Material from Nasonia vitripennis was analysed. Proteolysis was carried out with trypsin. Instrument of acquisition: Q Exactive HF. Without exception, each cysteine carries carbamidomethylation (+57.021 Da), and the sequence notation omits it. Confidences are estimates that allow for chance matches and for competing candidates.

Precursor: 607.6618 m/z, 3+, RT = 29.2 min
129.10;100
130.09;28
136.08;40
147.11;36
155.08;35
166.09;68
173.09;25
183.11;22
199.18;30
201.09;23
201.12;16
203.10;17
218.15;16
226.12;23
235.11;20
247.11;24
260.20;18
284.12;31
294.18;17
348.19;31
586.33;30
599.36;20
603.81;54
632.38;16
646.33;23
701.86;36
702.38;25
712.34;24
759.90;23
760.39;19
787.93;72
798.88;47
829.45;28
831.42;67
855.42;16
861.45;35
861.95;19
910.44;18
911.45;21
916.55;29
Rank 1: VM[+15.9949]SQEVKKENPLQFK (fairly high)
Theoretical neutral mass: 1819.9502 Da
Bonds covered: 5 of 14
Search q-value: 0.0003
Residues whose order the peaks leave open: S3-N10, P11-Q13
What each peak is: 147.11 -> y(1) +K; 294.18 -> y(2) +F; 632.38 -> y(5) +PLQ; 787.93 -> y(13)++; 861.45 -> y(14)++ +M[+15.9949]; 247.11 -> b(2) +VM[+15.9949]; 129.10 -> y(1)-H2O; 130.09 -> y(1)-NH3; 829.45 -> y(14)-CH4SO++; 183.11 -> b(2)-CH4SO; 586.33 -> precursor-CH4SO+++